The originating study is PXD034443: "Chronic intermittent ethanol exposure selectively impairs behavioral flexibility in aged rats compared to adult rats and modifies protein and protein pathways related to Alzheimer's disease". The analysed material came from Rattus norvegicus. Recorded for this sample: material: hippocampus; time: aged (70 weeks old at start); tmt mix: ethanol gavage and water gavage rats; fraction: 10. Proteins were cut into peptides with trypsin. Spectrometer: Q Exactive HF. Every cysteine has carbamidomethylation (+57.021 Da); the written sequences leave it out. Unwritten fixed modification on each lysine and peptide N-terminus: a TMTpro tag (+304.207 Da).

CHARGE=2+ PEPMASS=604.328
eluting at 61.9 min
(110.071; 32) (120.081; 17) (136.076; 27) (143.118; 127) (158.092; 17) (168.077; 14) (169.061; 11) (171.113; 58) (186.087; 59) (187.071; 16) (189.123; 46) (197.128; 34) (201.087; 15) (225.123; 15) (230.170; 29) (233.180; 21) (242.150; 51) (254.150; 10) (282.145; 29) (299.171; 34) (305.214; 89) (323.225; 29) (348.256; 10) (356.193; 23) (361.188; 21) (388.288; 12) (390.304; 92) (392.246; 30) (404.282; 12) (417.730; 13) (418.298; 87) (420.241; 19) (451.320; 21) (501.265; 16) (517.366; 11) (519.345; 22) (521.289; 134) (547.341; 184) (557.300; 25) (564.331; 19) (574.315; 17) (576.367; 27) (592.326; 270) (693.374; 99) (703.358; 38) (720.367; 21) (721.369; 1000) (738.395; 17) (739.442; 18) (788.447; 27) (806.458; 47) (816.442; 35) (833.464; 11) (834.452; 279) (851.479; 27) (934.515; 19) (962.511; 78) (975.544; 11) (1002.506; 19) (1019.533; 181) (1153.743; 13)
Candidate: SEAELQGLG
ID confidence: secure
Lower-ranked matches: none
Mods: only the fixed ones
Molecular formula: C45[13C]7H87N11[15N]2O19
Monoisotopic mass: 1206.6417 Da
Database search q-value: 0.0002
Neutral mass: 1206.641 Da
Peak identities: 721.369 is b4, 834.452 is b5, 592.326 is b3, 1019.533 is b7, 521.289 is b2, 693.374 is a4, 305.214 is tag ion, 962.511 is b6, 186.087 is QG internal, 171.113 is y2-H2O, 242.150 is LQ internal, 806.458 is a5, 189.123 is y2, 703.358 is b4-H2O, 816.442 is b5-H2O, 299.171 is LQG internal, 392.246 is b1, 356.193 is y4-H2O, 564.331 is a3, 934.515 is a6, 1002.506 is b7-NH3, 574.315 is b3-H2O, 158.092 is QG-CO internal, 201.087 is EA internal